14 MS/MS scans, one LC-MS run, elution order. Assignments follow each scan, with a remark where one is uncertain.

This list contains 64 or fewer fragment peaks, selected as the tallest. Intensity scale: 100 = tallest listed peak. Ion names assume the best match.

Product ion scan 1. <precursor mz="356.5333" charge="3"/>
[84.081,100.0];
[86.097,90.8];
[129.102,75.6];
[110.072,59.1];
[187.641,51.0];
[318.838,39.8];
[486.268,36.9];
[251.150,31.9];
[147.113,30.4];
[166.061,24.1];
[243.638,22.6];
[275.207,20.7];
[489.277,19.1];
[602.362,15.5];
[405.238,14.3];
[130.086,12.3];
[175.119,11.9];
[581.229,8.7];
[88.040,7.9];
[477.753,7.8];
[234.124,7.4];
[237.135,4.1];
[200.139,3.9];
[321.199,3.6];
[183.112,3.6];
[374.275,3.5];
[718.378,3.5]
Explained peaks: 147.113 [y1+ +K] | 275.207 [y2+ +K] | 374.275 [y3+ +V] | 187.641 [y3++] | 718.378 [y6+ +NDD] | 477.753 [y8++ +HV] | 318.838 [y8+++] | 251.150 [b2+ +IH] | 129.102 [y1-H2O+] | 130.086 [y1-NH3+] | 237.135 [internal HV] | 84.081 [imm K-NH3] | 86.097 [imm L/I] | 88.040 [imm D] | 110.072 [imm H]
Candidates, best first:
1. IHVNDDVKK	99%
Modifications: none
Theoretical neutral mass: 1066.5771 Da
Order not shown by the fragments: N4-D6

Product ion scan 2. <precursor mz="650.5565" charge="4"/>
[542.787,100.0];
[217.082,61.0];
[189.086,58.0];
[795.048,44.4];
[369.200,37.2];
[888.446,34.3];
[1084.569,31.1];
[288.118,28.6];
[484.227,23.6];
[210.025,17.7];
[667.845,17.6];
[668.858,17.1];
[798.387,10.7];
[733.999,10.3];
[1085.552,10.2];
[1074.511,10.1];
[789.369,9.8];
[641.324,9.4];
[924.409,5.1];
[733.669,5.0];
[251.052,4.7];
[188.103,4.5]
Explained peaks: 369.200 [y3+ +GHR] | 484.227 [y4+ +D] | 798.387 [y7+ +TNV] | 924.409 [y16++] | 733.669 [y19+++ +TIH] | 795.048 [y21+++ +AL] | 217.082 [b2+ +SE] | 288.118 [b3+ +A] | 789.369 [y14-H2O++] | 189.086 [a2+] | 733.999 [y19+++ iso1]
Candidates, best first:
1. SEALTIHHDQAGHQFETNVDGHR	90%
Modifications: none
Theoretical neutral mass: 2598.1960 Da
Order not shown by the fragments: S1-E2, T5-H7, H8-E16, T17-V19, G21-R23

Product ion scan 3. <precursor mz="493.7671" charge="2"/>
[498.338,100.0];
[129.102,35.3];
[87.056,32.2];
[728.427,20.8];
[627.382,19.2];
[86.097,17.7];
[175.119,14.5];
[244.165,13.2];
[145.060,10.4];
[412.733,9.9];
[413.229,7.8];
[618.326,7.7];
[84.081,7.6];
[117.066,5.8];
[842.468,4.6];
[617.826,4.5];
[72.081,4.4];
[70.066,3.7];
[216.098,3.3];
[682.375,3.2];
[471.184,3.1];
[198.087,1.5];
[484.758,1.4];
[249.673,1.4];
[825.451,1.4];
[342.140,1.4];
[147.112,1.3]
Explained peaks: 175.119 [y1+ +R] | 498.338 [y4+ +PLL] | 249.673 [y4++] | 627.382 [y5+ +E] | 728.427 [y6+ +T] | 842.468 [y7+ +N] | 145.060 [b2+ +GS] | 825.451 [y7-NH3+] | 412.733 [y7-H2O++] | 413.229 [y7-NH3++] | 342.140 [b4-H2O+] | 471.184 [b5-H2O+] | 117.066 [a2+] | 484.758 [prec-H2O++] | 198.087 [internal NT-H2O] | 216.098 [internal NT] | 70.066 [imm P] | 86.097 [imm L/I] | 87.056 [imm N]
Candidates, best first:
1. GSNTEPLLR	99%
Modifications: none
Theoretical neutral mass: 985.5193 Da
Order not shown by the fragments: G1-S2, P6-L8

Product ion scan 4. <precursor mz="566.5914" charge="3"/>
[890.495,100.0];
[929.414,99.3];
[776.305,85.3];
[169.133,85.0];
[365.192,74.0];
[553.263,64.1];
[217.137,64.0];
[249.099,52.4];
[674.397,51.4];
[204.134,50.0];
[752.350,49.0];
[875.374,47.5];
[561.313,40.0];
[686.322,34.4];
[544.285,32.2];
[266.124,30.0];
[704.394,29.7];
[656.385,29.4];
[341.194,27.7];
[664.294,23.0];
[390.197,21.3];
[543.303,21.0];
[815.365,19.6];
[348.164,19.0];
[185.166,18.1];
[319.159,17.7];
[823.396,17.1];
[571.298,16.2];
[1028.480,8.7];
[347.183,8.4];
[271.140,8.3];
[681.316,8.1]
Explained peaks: 204.134 [y2+ +GK] | 319.159 [y3+ +D] | 390.197 [y4+ +A] | 553.263 [y5+ +Y] | 681.316 [y6+ +Q] | 752.350 [y7+ +A] | 823.396 [y8+ +A] | 776.305 [b7+] | 875.374 [b8+ +V] | 664.294 [y6-NH3+] | 271.140 [internal AAQ]
Candidates, best first:
1. ATHYMGDVAAQYADGK	99%
Modifications: none
Theoretical neutral mass: 1696.7515 Da
Order not shown by the fragments: A1-D7, G15-K16

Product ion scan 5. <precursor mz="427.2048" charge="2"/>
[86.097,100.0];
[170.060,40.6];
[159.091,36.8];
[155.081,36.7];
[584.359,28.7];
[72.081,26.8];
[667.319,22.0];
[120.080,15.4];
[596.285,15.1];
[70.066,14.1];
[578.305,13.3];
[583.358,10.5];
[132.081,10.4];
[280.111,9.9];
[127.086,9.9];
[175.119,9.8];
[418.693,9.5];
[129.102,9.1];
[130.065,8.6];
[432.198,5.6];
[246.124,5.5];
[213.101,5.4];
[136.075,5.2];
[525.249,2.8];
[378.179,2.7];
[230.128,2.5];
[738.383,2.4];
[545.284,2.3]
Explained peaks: 378.179 [y3+ +C(cam)AK] | 525.249 [y4+ +F] | 596.285 [y5+ +A] | 667.319 [y6+ +A] | 129.102 [y1-H2O+] | 230.128 [a2+] | 418.693 [prec-NH3++] | 120.080 [imm F] | 159.091 [imm W]
Candidates, best first:
1. WAAFC(cam)AK	99%
Modifications: carbamidomethylation on C5
Theoretical neutral mass: 852.3952 Da
Order not shown by the fragments: C5-K7

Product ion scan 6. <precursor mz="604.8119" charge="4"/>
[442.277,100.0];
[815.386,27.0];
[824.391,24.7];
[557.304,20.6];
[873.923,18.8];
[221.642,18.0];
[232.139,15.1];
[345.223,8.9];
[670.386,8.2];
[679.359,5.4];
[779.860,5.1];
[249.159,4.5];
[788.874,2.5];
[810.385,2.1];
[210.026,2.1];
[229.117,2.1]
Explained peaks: 232.139 [y2+ +GR] | 345.223 [y3+ +L] | 442.277 [y4+ +P] | 221.642 [y4++] | 557.304 [y5+ +D] | 670.386 [y6+ +L] | 788.874 [b14++] | 824.391 [b15++ +A] | 873.923 [b16++ +V] | 779.860 [b14-H2O++] | 815.386 [b15-H2O++] | 229.117 [internal LD]
Candidates, best first:
1. LIEEHGPYQIHGDSAVLDPLGR	90%
Modifications: none
Theoretical neutral mass: 2415.2183 Da
Order not shown by the fragments: L1-S14, G21-R22

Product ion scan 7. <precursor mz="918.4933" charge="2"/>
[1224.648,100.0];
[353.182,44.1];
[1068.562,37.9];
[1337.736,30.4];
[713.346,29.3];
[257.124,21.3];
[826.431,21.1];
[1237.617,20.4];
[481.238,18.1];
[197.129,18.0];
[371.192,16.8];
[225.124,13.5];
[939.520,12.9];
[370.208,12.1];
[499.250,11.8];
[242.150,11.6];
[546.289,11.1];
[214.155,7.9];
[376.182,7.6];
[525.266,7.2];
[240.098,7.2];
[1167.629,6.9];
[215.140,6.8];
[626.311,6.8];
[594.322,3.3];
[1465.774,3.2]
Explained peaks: 525.266 [y5+] | 626.311 [y6+ +T] | 713.346 [y7+ +S] | 826.431 [y8+ +L] | 939.520 [y9+ +I] | 1068.562 [y10+ +E] | 1167.629 [y11+ +V] | 1224.648 [y12+ +G] | 1337.736 [y13+ +L] | 1465.774 [y14+ +Q] | 371.192 [b3+ +ELQ] | 499.250 [b4+ +Q] | 225.124 [b2-H2O+] | 353.182 [b3-H2O+] | 481.238 [b4-H2O+] | 594.322 [b5-H2O+] | 215.140 [a2+] | 214.155 [internal LQ-CO] | 242.150 [internal LQ] | 257.124 [internal QQ] | 370.208 [internal LQQ]
Candidates, best first:
1. ELQQLGVEILSTGGTYK	99%
Modifications: none
Theoretical neutral mass: 1834.9676 Da
Order not shown by the fragments: E1-Q3, G13-K17

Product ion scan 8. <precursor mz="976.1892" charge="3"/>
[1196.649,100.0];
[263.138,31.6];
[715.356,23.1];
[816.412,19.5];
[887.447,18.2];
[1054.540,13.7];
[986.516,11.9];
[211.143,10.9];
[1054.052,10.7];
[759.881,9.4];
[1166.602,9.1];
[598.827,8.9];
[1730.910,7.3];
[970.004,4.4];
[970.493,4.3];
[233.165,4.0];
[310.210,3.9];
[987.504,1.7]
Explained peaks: 715.356 [y6+] | 816.412 [y7+ +T] | 887.447 [y8+ +A] | 986.516 [y9+ +V] | 1196.649 [y11+ +PL] | 598.827 [y11++] | 759.881 [b13++] | 1730.910 [b15+ +LV] | 233.165 [a2+] | 211.143 [internal PL] | 310.210 [internal LVP]
Candidates, best first:
1. FINTMTQKPTVEQLVPLVATPDQDLK	60%

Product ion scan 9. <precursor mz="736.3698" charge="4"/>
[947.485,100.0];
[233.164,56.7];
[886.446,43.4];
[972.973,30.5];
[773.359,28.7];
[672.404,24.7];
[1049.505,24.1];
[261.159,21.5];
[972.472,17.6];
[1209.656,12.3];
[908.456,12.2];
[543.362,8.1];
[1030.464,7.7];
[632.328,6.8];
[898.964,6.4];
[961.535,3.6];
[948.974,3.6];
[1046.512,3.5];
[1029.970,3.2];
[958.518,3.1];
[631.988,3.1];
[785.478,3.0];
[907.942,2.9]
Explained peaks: 543.362 [y5+] | 672.404 [y6+ +E] | 785.478 [y7+ +I] | 898.964 [y16++] | 947.485 [y17++ +P] | 631.988 [y17+++] | 773.359 [b6+] | 886.446 [b7+ +L] | 1049.505 [b8+ +Y] | 1029.970 [b17++] | 632.328 [y17+++ iso1] | 1030.464 [b17++ iso1]
Candidates, best first:
1. DRLMEQLYPGDEERDPNVIEVLVGR	90%
Modifications: none
Theoretical neutral mass: 2941.4604 Da
Order not shown by the fragments: D1-Q6, G10-N17, V21-R25

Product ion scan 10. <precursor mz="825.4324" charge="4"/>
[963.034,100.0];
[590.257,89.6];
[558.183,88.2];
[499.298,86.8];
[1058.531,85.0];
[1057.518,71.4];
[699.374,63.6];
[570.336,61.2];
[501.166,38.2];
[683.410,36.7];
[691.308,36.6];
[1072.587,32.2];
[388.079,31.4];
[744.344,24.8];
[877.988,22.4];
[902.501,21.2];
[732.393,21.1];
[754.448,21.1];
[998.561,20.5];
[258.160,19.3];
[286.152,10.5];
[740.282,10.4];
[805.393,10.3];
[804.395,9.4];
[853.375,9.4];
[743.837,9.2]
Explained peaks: 499.298 [y4+] | 570.336 [y5+ +A] | 683.410 [y6+ +L] | 754.448 [y7+ +A] | 877.988 [y16++] | 963.034 [y18++ +GI] | 998.561 [y19++ +A] | 286.152 [b2+ +WV] | 1072.587 [y10-NH3+] | 258.160 [a2+]
Candidates, best first:
1. WVPQMAGSAEVFAGIQQRPGVTYAALAPNLR	90%
Modifications: none
Theoretical neutral mass: 3297.7081 Da
Order not shown by the fragments: W1-V2, P3-F12, G14-I15, Q16-A24, P28-R31

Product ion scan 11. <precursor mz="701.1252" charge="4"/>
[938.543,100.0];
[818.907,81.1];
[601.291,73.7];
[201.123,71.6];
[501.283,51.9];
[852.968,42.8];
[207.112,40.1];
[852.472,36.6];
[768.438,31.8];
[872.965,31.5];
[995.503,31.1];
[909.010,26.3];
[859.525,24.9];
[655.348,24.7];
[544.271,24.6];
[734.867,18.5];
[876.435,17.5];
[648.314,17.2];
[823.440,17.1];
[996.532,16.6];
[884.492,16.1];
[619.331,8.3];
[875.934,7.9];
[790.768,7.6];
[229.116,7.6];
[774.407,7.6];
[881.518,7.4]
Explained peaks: 995.503 [y9+] | 734.867 [y13++] | 818.907 [y15++ +PA] | 875.934 [y16++ +N] | 655.348 [b5+] | 768.438 [b6+ +L] | 881.518 [b7+ +L] | 938.543 [b8+ +G]
Candidates, best first:
1. QRIEQLLGINPAGMWVGTFHGLAHR	90%
Modifications: none
Theoretical neutral mass: 2800.4708 Da
Order not shown by the fragments: Q1-Q5, P11-A12, G13-V16, G17-R25

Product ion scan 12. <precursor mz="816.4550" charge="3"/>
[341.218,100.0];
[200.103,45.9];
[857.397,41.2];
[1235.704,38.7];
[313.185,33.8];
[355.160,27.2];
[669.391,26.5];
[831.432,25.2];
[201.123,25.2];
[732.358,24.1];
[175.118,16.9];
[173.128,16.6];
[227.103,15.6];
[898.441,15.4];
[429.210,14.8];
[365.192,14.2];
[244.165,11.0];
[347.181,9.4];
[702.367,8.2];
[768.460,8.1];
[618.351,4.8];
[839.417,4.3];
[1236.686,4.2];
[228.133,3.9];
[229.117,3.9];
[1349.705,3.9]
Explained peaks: 244.165 [y2+ +PK] | 341.218 [y3+ +P] | 669.391 [y6+ +SLQ] | 768.460 [y7+ +V] | 1235.704 [y11+] | 618.351 [y11++] | 200.103 [b2+ +AQ] | 313.185 [b3+ +L] | 173.128 [internal LS-CO] | 201.123 [internal LS] | 227.103 [internal PE] | 228.133 [internal NL] | 355.160 [internal PEQ] | 429.210 [internal SNLN]
Candidates, best first:
1. AQLLSASLSNLNPEQLVSLQPPK	90%
Modifications: none
Theoretical neutral mass: 2446.3431 Da
Order not shown by the fragments: A1-Q2, L4-N12, P13-L16, S18-Q20, P22-K23

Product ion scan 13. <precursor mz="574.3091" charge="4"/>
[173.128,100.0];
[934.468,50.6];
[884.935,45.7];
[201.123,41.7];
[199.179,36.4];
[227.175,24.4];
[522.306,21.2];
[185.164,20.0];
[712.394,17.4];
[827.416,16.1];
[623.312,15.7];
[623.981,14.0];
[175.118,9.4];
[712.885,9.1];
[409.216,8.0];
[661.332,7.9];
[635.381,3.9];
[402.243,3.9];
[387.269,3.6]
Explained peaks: 175.118 [y1+ +R] | 387.269 [y3+ +VL] | 712.394 [y12++] | 827.416 [y14++ +DD] | 884.935 [y15++ +D] | 934.468 [y16++ +V] | 623.312 [y16+++] | 201.123 [b2+ +TV] | 173.128 [a2+] | 199.179 [internal LL-CO] | 227.175 [internal LL]
Candidates, best first:
1. TVLLVDDDHLVRDMLGDVLR	90%
Modifications: none
Theoretical neutral mass: 2293.2100 Da
Order not shown by the fragments: T1-V2, H9-D17, V18-L19

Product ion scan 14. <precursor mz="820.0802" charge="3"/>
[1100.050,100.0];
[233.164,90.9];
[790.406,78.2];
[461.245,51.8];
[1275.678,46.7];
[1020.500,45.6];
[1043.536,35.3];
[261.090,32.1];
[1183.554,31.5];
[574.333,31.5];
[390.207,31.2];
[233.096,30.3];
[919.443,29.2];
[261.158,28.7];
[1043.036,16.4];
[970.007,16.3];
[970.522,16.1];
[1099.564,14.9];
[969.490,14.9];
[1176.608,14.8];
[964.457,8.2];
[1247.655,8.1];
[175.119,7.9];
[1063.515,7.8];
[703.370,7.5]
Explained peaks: 175.119 [y1+ +R] | 390.207 [y3+ +SQ] | 461.245 [y4+ +A] | 574.333 [y5+ +L] | 703.370 [y6+ +E] | 790.406 [y7+ +S] | 919.443 [y8+ +E] | 1020.500 [y9+ +T] | 1183.554 [y10+ +Y] | 969.490 [y17++] | 1043.036 [y18++ +F] | 1099.564 [y19++ +L] | 261.090 [b2+ +EM] | 1063.515 [b9+] | 1176.608 [b10+ +I] | 1275.678 [b11+ +V] | 233.096 [a2+] | 233.164 [internal LF-CO] | 261.158 [internal LF] | 1043.536 [y18++ iso1]
Candidates, best first:
1. EMLFSALRDIVYTESELASQR	99%
Modifications: none
Theoretical neutral mass: 2457.2210 Da
Order not shown by the fragments: E1-M2, S5-D9, S19-Q20

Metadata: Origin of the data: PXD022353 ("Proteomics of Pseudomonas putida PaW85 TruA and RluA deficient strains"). The sample was sourced from Pseudomonas putida KT2440. Recorded for this sample: strain: PaW85 (KT2440 isogenic); material: whole cells; genotype: rluA deletion; medium: M9 glucose + casamino acids; time: mid-log phase. Enzymatic digestion was performed using trypsin. Instrument used: LTQ Orbitrap XL.